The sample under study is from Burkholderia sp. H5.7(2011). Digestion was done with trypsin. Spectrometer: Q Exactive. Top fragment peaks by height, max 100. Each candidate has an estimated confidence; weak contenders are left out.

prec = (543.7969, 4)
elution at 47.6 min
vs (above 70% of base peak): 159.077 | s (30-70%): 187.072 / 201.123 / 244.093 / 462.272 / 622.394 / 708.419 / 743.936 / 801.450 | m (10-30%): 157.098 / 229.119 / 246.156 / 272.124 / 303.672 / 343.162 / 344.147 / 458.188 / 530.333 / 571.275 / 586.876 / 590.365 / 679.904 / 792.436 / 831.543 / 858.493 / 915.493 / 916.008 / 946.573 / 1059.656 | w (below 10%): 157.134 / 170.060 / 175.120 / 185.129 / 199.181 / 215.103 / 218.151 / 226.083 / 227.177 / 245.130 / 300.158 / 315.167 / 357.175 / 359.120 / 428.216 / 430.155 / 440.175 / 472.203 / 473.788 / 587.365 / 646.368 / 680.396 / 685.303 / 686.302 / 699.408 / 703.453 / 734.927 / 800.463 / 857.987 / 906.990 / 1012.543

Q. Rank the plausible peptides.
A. DAGVDIDAGDALIDKIKPFAK
P(correct): 99%

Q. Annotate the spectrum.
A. 157.098: internal GV; 157.134: internal AL-28; 159.077: a2; 185.129: internal AL; 187.072: b2; 199.181: internal LI-28; 201.123: y2-17; 215.103: internal VD; 218.151: y2; 226.083: b3-18; 227.177: internal LI; 229.119: internal DI; 244.093: b3; 245.130: internal PF; 272.124: internal GVD; 300.158: internal IDA; 315.167: a4; 343.162: b4; 344.147: internal DID; 357.175: internal IDAG; 359.120: internal DAGD; 440.175: b5-18; 458.188: b5; 462.272: y4; 473.788: y8^2; 530.333: y9^2; 571.275: b6; 586.876: y10^2; 590.365: y5; 622.394: y11^2; 679.904: y12^2; 686.302: b7; 699.408: y13-18^2; 703.453: y6; 708.419: y13^2; 734.927: y14-18^2; 743.936: y14^2; 792.436: y15-18^2; 801.450: y15^2; 831.543: y7; 857.987: y16^2; 906.990: y17-17^2; 915.493: y17^2; 946.573: y8; 1059.656: y9

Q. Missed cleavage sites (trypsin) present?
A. It contains 1, located after K15.

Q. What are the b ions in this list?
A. b2, b3, b4, b5, b6 and b7.

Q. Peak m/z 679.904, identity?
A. m/z 679.904 corresponds to y12^2, i.e. the last 12 residues (DALIDKIKPFAK), charge 2+.